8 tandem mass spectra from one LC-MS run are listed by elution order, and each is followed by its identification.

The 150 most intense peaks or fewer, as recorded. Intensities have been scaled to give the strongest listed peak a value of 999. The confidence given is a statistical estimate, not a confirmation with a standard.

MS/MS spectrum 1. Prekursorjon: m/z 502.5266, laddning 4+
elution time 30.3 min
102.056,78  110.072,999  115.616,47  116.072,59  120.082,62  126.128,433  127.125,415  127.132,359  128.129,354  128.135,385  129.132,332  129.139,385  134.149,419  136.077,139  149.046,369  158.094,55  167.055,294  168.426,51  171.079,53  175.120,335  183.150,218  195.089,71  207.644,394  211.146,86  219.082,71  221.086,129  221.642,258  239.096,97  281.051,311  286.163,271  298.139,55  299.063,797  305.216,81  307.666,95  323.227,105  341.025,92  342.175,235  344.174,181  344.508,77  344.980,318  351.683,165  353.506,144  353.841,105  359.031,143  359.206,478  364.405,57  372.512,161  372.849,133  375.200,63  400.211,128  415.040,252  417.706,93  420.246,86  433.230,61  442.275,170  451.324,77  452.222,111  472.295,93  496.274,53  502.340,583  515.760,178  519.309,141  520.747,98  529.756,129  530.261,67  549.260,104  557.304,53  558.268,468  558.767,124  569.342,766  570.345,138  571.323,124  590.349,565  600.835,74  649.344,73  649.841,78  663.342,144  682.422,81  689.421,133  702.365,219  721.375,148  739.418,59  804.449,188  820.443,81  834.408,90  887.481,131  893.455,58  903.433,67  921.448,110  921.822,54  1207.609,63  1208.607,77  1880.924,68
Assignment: (+304.21)-HDGYGSHGPLLPLPSR
P(correct): 99%
Also possible: none found
Theoretical neutral mass: 2006.0658 Da
Bond coverage: 12 of 15
Protein: Heterogeneous nuclear ribonucleoprotein L-like (Hnrnpll, Q921F4)
Species: Mus musculus
Ion assignments: 110.072 (imm H), 126.128 (reporter), 127.125 (reporter), 127.132 (reporter), 128.129 (reporter), 128.135 (reporter), 129.132 (reporter), 129.139 (reporter), 134.149 (reporter), 136.077 (imm Y), 158.094 (y1-NH3), 175.120 (y1), 183.150 (int. PL-CO), 195.089 (int. HG), 211.146 (int. PL), 221.642 (b1++), 305.216 (cleaved tag), 307.666 (b3++), 342.175 (y3-NH3), 353.506 (b7+++), 353.841 (b7+++ 13C), 359.206 (y3), 372.512 (b8+++), 372.849 (b8+++ 13C), 417.706 (b5++), 442.275 (b1), 452.222 (b6-H2O++), 472.295 (y4), 520.747 (b7-H2O++), 529.756 (b7++), 530.261 (b7++ 13C), 549.260 (b8-H2O++), 557.304 (b2), 558.268 (b8++), 558.767 (b8++ 13C), 569.342 (y5), 570.345 (y5 13C), 663.342 (b10++), 682.422 (y6), 834.408 (b5), 903.433 (b6-H2O), 921.448 (b6)

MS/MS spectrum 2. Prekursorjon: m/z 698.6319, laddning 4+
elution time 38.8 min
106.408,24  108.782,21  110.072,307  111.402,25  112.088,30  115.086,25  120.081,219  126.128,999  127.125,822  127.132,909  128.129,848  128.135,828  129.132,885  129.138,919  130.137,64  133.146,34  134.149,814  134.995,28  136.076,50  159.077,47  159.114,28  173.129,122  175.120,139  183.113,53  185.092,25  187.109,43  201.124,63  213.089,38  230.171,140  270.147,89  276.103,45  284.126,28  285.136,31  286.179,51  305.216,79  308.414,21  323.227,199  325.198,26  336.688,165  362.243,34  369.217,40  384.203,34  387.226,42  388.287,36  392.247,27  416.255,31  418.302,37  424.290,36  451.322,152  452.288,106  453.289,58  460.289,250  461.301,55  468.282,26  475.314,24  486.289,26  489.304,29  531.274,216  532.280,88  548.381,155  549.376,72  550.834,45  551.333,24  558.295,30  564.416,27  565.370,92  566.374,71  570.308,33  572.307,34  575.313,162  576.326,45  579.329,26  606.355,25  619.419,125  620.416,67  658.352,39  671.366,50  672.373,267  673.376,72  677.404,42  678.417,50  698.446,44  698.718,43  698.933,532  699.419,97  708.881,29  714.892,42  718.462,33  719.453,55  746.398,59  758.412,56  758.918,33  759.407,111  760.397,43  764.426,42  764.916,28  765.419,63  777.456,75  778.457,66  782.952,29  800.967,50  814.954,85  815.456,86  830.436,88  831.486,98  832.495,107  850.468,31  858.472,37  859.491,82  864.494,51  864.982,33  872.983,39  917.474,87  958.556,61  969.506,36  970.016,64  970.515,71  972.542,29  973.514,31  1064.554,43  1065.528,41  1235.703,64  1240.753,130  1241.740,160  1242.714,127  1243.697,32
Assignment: (+304.21)-VTSVVFHPSQELVFSASPDATIR
P(correct): 90%
Also possible: none found
Theoretical neutral mass: 2790.4877 Da
Bond coverage: 10 of 22
Protein: Pre-mRNA-processing factor 19 (Prpf19, Q99KP6)
Species: Mus musculus
Ion assignments: 110.072 (imm H), 112.088 (imm R-NH3), 120.081 (imm F), 126.128 (reporter), 127.125 (reporter), 127.132 (reporter), 128.129 (reporter), 128.135 (reporter), 129.132 (reporter), 129.138 (reporter), 130.137 (reporter), 133.146 (reporter), 134.149 (reporter), 175.120 (y1), 284.126 (int. PDA), 286.179 (int. SVV), 305.216 (cleaved tag), 336.688 (y6++), 384.203 (int. VFH), 387.226 (int. TSVV), 460.289 (y4), 558.295 (y5-NH3), 575.313 (y5), 672.373 (y6), 673.376 (y6 13C), 758.412 (b11++), 758.918 (b11++ 13C), 759.407 (y7), 814.954 (b12++), 815.456 (b12++ 13C), 830.436 (y8), 864.494 (b13++), 917.474 (y9), 972.542 (b15-H2O++), 1064.554 (y10)

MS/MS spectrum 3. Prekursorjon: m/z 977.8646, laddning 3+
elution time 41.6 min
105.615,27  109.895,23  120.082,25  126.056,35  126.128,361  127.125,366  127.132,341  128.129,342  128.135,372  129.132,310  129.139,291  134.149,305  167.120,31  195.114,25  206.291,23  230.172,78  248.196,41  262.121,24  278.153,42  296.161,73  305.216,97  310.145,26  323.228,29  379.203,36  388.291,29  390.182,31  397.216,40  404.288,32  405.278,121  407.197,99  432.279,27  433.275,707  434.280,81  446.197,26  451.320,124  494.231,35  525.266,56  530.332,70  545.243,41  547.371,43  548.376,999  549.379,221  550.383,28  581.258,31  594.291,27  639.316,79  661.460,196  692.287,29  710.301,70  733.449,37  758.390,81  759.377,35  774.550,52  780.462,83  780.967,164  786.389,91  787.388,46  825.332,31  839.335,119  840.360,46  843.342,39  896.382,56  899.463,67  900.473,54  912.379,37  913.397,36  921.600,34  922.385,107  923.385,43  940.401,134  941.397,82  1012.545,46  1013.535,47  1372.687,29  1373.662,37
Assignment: (+304.21)-QPPPDSSEETPPTTQNFIIPK(+304.21)
P(correct): 90%
Also possible: none found
Theoretical neutral mass: 2930.5522 Da
Bond coverage: 9 of 20
Protein: Serine/threonine-protein phosphatase 2A activator (Ptpa, P58389)
Species: Mus musculus
Ion assignments: 120.082 (imm F), 126.128 (reporter), 127.125 (reporter), 127.132 (reporter), 128.129 (reporter), 128.135 (reporter), 129.132 (reporter), 129.139 (reporter), 134.149 (reporter), 167.120 (int. PP-CO), 195.114 (int. PP), 262.121 (int. NF), 278.153 (int. TPP-H2O), 296.161 (int. TPP), 305.216 (cleaved tag), 390.182 (int. QNF), 405.278 (a1), 407.197 (int. PPPD), 433.275 (b1), 434.280 (b1 13C), 451.320 (y1), 494.231 (int. PPPDS), 525.266 (int. PPTTQ), 530.332 (b2), 548.376 (y2), 549.379 (y2 13C), 550.383 (y2 13C2), 581.258 (int. PPPDSS), 639.316 (int. PPTTQN), 661.460 (y3), 774.550 (y4), 780.462 (y11++), 921.600 (y5), 1013.535 (b7), 1372.687 (b10)

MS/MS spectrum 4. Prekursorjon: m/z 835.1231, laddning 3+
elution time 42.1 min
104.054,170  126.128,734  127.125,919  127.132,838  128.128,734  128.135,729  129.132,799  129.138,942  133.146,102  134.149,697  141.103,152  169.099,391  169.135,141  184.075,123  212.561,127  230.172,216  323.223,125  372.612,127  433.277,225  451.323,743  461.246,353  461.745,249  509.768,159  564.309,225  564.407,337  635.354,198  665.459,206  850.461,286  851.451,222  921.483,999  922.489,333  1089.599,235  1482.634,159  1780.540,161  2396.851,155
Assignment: (+304.21)-QMASQAPAMSTLTESTLK(+304.21)
P(correct): 90%
Also possible: none found
Theoretical neutral mass: 2502.3319 Da
Bond coverage: 6 of 17
Protein: Nuclear pore complex protein Nup214 (Nup214, Q80U93)
Species: Mus musculus
Ion assignments: 104.054 (imm M), 126.128 (reporter), 127.125 (reporter), 127.132 (reporter), 128.128 (reporter), 128.135 (reporter), 129.132 (reporter), 129.138 (reporter), 133.146 (reporter), 134.149 (reporter), 141.103 (int. AP-CO), 169.099 (int. AP), 433.277 (b1), 451.323 (y1), 564.407 (y2), 635.354 (b3), 665.459 (y3), 921.483 (b6), 922.489 (b6 13C)

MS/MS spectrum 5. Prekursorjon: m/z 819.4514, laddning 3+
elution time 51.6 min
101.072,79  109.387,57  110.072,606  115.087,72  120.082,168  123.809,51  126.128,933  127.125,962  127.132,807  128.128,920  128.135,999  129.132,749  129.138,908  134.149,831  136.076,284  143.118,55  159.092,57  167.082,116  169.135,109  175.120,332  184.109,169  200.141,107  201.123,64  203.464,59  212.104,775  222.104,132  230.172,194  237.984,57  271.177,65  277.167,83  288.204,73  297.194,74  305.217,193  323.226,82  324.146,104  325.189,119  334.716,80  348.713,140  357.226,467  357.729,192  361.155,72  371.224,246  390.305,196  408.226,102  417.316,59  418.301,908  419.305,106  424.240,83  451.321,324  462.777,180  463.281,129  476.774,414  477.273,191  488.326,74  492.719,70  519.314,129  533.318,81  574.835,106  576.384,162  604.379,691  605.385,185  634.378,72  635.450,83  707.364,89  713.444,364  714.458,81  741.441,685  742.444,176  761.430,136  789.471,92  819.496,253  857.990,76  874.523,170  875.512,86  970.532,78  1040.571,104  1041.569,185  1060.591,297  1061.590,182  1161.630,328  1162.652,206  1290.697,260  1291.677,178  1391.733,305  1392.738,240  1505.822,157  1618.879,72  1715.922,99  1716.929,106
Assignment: (+304.21)-IWHPNITETGEIC(+57.02)LSLLR
P(correct): 99%
Also possible: none found
Theoretical neutral mass: 2455.3218 Da
Bond coverage: 14 of 17
Ion assignments: 110.072 (imm H), 126.128 (reporter), 127.125 (reporter), 127.132 (reporter), 128.128 (reporter), 128.135 (reporter), 129.132 (reporter), 129.138 (reporter), 134.149 (reporter), 159.092 (imm W), 175.120 (y1), 184.109 (int. PN-CO), 201.123 (int. LS), 212.104 (int. PN), 271.177 (y2-NH3), 288.204 (y2), 305.217 (cleaved tag), 324.146 (int. WH), 325.189 (int. PNI), 361.155 (int. C(+57.02)LS), 371.224 (b3++), 390.305 (a1), 418.301 (b1), 419.305 (b1 13C), 476.774 (b5++), 477.273 (b5++ 13C), 488.326 (y4), 533.318 (b6++), 574.835 (b7-H2O++), 576.384 (a2), 604.379 (b2), 605.385 (b2 13C), 713.444 (a3), 741.441 (b3), 742.444 (b3 13C), 761.430 (y6), 874.523 (y7), 1060.591 (y9), 1061.590 (y9 13C), 1161.630 (y10), 1290.697 (y11), 1391.733 (y12), 1392.738 (y12 13C), 1618.879 (y14), 1715.922 (y15), 1716.929 (y15 13C)

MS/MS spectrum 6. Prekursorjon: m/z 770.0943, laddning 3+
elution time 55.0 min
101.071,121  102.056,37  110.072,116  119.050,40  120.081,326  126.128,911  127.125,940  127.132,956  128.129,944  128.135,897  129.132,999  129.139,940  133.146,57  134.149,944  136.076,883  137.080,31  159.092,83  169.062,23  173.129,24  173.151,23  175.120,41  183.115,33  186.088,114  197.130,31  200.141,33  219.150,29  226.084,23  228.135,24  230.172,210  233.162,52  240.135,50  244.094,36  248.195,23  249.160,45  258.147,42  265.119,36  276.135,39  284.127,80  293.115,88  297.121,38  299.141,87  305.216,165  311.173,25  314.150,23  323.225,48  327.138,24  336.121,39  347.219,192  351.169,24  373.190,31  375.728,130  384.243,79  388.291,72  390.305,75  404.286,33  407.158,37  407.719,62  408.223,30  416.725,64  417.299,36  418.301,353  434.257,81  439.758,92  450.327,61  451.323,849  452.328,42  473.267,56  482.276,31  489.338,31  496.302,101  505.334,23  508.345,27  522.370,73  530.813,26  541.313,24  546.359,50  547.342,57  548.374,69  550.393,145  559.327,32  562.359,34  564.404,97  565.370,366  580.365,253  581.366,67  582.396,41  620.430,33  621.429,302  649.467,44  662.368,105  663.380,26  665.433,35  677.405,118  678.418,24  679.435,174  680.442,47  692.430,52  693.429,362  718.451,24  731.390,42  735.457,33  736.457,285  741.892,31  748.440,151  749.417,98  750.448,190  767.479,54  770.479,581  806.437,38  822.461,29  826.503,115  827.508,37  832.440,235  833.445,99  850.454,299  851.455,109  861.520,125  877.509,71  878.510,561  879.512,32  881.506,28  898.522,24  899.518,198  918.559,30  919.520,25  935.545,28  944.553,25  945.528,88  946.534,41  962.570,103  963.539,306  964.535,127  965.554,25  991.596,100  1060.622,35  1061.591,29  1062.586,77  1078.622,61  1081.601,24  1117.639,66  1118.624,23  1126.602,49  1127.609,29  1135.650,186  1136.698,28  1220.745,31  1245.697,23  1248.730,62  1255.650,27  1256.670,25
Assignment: (+304.21)-EIDSTLYENLFVEK(+304.21)
P(correct): 99%
Also possible: none found
Theoretical neutral mass: 2307.2495 Da
Bond coverage: 11 of 13
Protein: Baculoviral IAP repeat-containing protein 2 (Birc2, Q62210)
Species: Mus musculus
Ion assignments: 102.056 (imm E), 120.081 (imm F), 126.128 (reporter), 127.125 (reporter), 127.132 (reporter), 128.129 (reporter), 128.135 (reporter), 129.132 (reporter), 129.139 (reporter), 133.146 (reporter), 134.149 (reporter), 136.076 (imm Y), 137.080 (imm Y 13C), 305.216 (cleaved tag), 407.158 (int. YEN), 434.257 (b1), 451.323 (y1), 452.328 (y1 13C), 547.342 (b2), 562.359 (y2-H2O), 580.365 (y2), 581.366 (y2 13C), 662.368 (b3), 679.435 (y3), 680.442 (y3 13C), 731.390 (b4-H2O), 822.461 (a5), 826.503 (y4), 827.508 (y4 13C), 832.440 (b5-H2O), 833.445 (b5-H2O 13C), 850.454 (b5), 851.455 (b5 13C), 935.545 (a6), 945.528 (b6-H2O), 946.534 (b6-H2O 13C), 963.539 (b6), 964.535 (b6 13C), 1126.602 (b7), 1127.609 (b7 13C), 1255.650 (b8)
Likely interfering peptide: (+304.21)-LFQGQLSGLYYDGLK(+304.21), 3+, precursor 770.78. Ions: 564.404 (y2), 565.370 (b2), 621.429 (y3), 693.429 (b3), 736.457 (y4), 750.448 (b4), 878.510 (b5), 899.518 (y5), 991.596 (b6), 1062.586 (y6), 1078.622 (b7), 1135.650 (b8), 1248.730 (b9)

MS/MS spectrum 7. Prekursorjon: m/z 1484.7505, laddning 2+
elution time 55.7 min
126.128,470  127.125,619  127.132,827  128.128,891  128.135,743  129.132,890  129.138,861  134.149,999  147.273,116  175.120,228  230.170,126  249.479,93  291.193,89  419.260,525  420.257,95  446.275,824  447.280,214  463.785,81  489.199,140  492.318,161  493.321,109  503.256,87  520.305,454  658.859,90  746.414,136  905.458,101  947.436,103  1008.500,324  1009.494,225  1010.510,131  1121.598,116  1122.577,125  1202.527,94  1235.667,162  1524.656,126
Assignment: (+304.21)-NTPEFDILVIGGGATGC(+57.02)GC(+57.02)ALDAVTR
P(correct): 90%
Also possible: none found
Theoretical neutral mass: 2967.4755 Da
Bond coverage: 8 of 25
Protein: Glycerol-3-phosphate dehydrogenase, mitochondrial (Gpd2, Q64521)
Species: Mus musculus
Ion assignments: 126.128 (reporter), 127.125 (reporter), 127.132 (reporter), 128.128 (reporter), 128.135 (reporter), 129.132 (reporter), 129.138 (reporter), 134.149 (reporter), 175.120 (y1), 419.260 (b1), 446.275 (y4), 447.280 (y4 13C), 489.199 (int. PEFD), 492.318 (a2), 493.321 (a2 13C), 520.305 (b2), 746.414 (b4), 905.458 (y8), 1008.500 (b6), 1121.598 (b7)

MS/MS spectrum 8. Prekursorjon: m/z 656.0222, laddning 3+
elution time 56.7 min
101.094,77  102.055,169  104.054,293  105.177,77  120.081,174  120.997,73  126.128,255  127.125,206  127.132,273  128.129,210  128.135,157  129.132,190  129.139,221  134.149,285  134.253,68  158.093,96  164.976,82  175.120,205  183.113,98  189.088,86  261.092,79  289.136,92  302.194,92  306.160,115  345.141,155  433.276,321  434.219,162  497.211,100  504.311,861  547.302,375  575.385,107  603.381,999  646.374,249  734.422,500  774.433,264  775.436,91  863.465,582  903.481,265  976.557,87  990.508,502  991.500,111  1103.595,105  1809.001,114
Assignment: (+304.21)-QAVMELSEQVLQMR
P(correct): 99%
Also possible: none found
Theoretical neutral mass: 1965.0348 Da
Bond coverage: 13 of 13
Protein: Voltage-gated inwardly rectifying potassium channel KCNH3 (Kcnh3, Q9WVJ0)
Species: Mus musculus
Ion assignments: 102.055 (imm E), 104.054 (imm M), 126.128 (reporter), 127.125 (reporter), 127.132 (reporter), 128.129 (reporter), 128.135 (reporter), 129.132 (reporter), 129.139 (reporter), 134.149 (reporter), 158.093 (y1-NH3), 175.120 (y1), 261.092 (int. ME), 289.136 (y2-NH3), 306.160 (y2), 345.141 (int. SEQ), 433.276 (b1), 434.219 (y3), 504.311 (b2), 547.302 (y4), 575.385 (a3), 603.381 (b3), 646.374 (y5), 734.422 (b4), 774.433 (y6), 775.436 (y6 13C), 863.465 (b5), 903.481 (y7), 976.557 (b6), 990.508 (y8), 1103.595 (y9)

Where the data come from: Material from Mus musculus was analysed. Experimental condition: material: medial prefrontal cortex. Digestion of the proteins employed trypsin. The measurements were made on Orbitrap Fusion Lumos.